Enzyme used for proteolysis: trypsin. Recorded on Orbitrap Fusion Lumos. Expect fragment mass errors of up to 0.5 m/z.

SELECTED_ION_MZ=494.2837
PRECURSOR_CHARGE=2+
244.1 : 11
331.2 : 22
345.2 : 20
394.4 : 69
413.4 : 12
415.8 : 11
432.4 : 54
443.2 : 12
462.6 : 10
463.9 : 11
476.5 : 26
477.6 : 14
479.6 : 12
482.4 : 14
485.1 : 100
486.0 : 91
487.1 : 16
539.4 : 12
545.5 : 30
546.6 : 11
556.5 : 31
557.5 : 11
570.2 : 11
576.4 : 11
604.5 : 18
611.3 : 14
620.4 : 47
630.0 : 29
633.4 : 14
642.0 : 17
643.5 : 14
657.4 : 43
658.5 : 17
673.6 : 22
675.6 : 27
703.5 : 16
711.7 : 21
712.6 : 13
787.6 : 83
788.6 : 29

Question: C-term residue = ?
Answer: Arginine, written R.

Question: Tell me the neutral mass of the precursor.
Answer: 986.553 Da, the result of (m/z minus 1.00728) times 2.

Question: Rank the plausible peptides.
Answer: SINQISGLR (prob. 99%)

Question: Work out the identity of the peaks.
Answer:
345.2 y3
432.4 y4
545.5 y5
673.6 y6
787.6 y7
394.4 y7(2+)
556.5 b5
643.5 b6
539.4 b5-NH3
485.1 parent-H2O(2+)
546.6 y5 isotope
557.5 b5 isotope
788.6 y7 isotope

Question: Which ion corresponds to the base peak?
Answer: m/z 485.1 corresponds to parent-H2O(2+), i.e. the whole peptide after loss of water.

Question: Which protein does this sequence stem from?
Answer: pyruvate, phosphate dikinase (SELMODRAFT_147735, D8RJW6), residues 210 to 218.

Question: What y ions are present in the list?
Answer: y3, y4, y5, y6 and y7.

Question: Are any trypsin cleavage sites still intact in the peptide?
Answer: No, none.